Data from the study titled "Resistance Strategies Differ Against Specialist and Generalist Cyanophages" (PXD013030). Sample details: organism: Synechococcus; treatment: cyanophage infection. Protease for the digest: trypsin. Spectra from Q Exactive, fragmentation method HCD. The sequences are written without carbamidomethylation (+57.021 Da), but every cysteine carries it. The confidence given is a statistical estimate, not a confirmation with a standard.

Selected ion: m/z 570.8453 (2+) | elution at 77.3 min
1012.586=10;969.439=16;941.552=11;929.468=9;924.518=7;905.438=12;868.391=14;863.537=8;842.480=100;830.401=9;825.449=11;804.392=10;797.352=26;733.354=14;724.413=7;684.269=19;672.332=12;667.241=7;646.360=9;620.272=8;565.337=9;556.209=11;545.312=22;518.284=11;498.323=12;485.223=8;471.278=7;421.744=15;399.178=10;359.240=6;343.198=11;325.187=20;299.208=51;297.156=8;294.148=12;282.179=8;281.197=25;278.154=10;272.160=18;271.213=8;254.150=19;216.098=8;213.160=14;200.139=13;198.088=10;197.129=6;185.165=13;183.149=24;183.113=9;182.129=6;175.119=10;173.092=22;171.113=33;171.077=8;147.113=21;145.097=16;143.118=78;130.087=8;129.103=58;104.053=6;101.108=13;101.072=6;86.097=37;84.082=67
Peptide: KAVPVTPAVMK
ID confidence: firm, 99%
PTMs: none
Chemical formula: C52H93N13O13S
Share of listed intensity explained: 46%
Backbone bonds with an ion: 7 of 10
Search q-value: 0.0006
Peptide ends: one end was not made by the enzyme
Residues whose order the peaks leave open: P4-V5, P7-V9
Explained peaks: y8 (842.480), immonium K-NH3 (84.082), y1-H2O (129.103), b3 (299.208), b3-H2O (281.197), y5 (545.312), y1 (147.113), y8^2+ (421.744), b2 (200.139), a1 (101.108), y8-NH3 (825.449), y9 (941.552), y10 (1012.586), y2 (278.154), y6 (646.360), internal PVTPAV (565.337), b2-NH3 (183.113), y1-NH3 (130.087), b9 (863.537), b3-NH3 (282.179), a3 (271.213), y9-NH3 (924.518), y9^2+ (471.278), b2-H2O (182.129), immonium M (104.053)